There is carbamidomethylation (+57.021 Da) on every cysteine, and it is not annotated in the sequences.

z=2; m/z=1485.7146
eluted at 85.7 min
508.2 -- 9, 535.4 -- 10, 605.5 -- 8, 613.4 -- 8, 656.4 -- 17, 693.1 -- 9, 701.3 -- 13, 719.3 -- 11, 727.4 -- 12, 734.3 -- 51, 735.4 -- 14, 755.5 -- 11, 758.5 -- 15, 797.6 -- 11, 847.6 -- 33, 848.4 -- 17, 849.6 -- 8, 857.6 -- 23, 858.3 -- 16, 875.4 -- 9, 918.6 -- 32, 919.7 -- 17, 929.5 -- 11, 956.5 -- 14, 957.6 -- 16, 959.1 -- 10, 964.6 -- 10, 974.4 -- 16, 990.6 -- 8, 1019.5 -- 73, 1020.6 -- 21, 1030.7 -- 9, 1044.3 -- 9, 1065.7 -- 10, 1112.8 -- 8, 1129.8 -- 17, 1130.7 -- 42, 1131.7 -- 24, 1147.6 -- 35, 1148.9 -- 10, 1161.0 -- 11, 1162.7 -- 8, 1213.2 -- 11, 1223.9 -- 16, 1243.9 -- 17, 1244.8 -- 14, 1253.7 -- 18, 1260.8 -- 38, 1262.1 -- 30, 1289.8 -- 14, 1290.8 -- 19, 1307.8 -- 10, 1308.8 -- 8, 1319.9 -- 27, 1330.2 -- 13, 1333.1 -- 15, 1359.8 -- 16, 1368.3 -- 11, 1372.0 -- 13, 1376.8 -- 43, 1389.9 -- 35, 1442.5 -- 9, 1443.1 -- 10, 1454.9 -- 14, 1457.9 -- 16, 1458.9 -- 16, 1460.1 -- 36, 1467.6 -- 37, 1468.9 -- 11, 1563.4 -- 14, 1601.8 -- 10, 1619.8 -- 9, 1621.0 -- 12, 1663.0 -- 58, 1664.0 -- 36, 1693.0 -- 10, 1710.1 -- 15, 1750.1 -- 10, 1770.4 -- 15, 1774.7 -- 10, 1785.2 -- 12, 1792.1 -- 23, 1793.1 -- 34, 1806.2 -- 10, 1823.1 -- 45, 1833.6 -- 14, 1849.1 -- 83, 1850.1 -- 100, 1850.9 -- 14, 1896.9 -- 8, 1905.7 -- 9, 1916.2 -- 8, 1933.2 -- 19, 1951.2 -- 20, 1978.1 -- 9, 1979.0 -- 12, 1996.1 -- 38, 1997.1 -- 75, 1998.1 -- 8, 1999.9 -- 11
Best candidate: AFIN[Deamidated]GNTGVVFGEWSEIQTAIEENQSK picked at isotope +1 (fairly confident, 90%)
PTMs: deamidation on N4 | Elemental formula: C131H197N33O46 | Calculated monoisotopic mass: 2968.4090 Da | Backbone bonds with an ion: 16 of 26 | Protein: 2,3,4,5-tetrahydropyridine-2,6-dicarboxylate N-acetyltransferase (dapH, O34981) | Observed mass: 2969.415 Da (M+1 peak) | Order not shown by the fragments: A1-I3, G5-T7, G8-V9, W14-S15, E23-K27
Matched peaks:
605.5 y5
734.3 y6
847.6 y7
918.6 y8
1019.5 y9
1147.6 y10
1260.8 y11
1389.9 y12
1663.0 y14
1792.1 y15
1849.1 y16
1996.1 y17
1262.1 y23 2+
1319.9 y24 2+
719.3 b7
875.4 b9
974.4 b10
1307.8 b13
1710.1 b16
1823.1 b17
1951.2 b18
1458.9 y13-H2O
1978.1 y17-H2O
758.5 b8-H2O
857.6 b9-H2O
956.5 b10-H2O
957.6 b10-NH3
1289.8 b13-H2O
1290.8 b13-NH3
1693.0 b16-NH3
735.4 y6 isotope
848.4 y7 isotope
919.7 y8 isotope
1020.6 y9 isotope
1308.8 b13 isotope
1664.0 y14 isotope
1850.1 y16 isotope
1979.0 y17-H2O isotope

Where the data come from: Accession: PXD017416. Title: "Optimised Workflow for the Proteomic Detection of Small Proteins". Species sampled: Bacillus subtilis subsp. subtilis str. 168. Protease for the digest: trypsin. Fragmentation by CID. Expect fragment mass errors of up to 0.5 m/z.